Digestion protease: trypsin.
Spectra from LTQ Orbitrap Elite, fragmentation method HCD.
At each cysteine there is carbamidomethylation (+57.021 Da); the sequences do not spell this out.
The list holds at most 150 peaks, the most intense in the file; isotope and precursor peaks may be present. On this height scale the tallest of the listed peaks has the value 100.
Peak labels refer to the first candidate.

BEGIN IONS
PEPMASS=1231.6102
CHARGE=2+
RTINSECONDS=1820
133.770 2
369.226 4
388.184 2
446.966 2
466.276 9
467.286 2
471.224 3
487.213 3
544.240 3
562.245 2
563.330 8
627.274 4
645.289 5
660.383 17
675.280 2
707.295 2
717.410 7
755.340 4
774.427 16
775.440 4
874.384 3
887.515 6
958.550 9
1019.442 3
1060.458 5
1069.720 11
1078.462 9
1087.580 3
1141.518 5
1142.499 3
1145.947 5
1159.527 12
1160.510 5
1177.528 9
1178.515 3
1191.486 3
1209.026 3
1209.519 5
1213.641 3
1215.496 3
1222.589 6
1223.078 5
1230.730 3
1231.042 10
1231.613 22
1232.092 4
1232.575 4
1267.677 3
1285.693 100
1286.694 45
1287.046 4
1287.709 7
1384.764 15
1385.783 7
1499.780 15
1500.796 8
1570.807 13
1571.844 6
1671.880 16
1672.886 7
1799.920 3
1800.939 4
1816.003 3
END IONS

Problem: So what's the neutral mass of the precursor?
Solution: 2461.206 Da; that is (m/z − 1.00728) times 2.

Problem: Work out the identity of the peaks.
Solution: [(369.23, "y3"), (388.18, "int. TGTQ"), (466.28, "y4"), (487.21, "b6-H2O"), (544.24, "b7-H2O"), (562.25, "b7"), (563.33, "y5"), (645.29, "b8-H2O"), (660.38, "y6"), (717.41, "y7"), (774.43, "y8"), (874.38, "b10-H2O"), (887.52, "y9"), (958.55, "y10"), (1060.46, "b12-H2O"), (1078.46, "b12"), (1087.58, "y11"), (1159.53, "b13-H2O"), (1160.51, "b13-NH3"), (1177.53, "b13"), (1222.59, "precursor-H2O^2+"), (1231.61, "precursor^2+"), (1267.68, "y13-H2O"), (1285.69, "y13"), (1286.69, "y13 13C"), (1384.76, "y14"), (1499.78, "y15"), (1500.80, "y15 13C"), (1570.81, "y16"), (1671.88, "y17"), (1672.89, "y17 13C"), (1799.92, "y18")]

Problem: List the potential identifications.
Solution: SAGTSTGTQTADVPTEALGGPPPPPR
Posterior probability: 0.99
Not ruled out: none

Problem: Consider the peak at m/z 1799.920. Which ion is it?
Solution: At m/z 1799.920: y18, corresponding to the last 18 residues (QTADVPTEALGGPPPPPR), charge 1+.

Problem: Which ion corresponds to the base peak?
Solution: m/z 1285.693: y13, the last 13 residues (PTEALGGPPPPPR), charge 1+.

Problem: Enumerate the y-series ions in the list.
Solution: y3, y4, y5, y6, y7, y8, y9, y10, y11, y13, y14, y15, y16, y17 and y18.

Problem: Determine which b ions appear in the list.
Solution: b7, b12 and b13.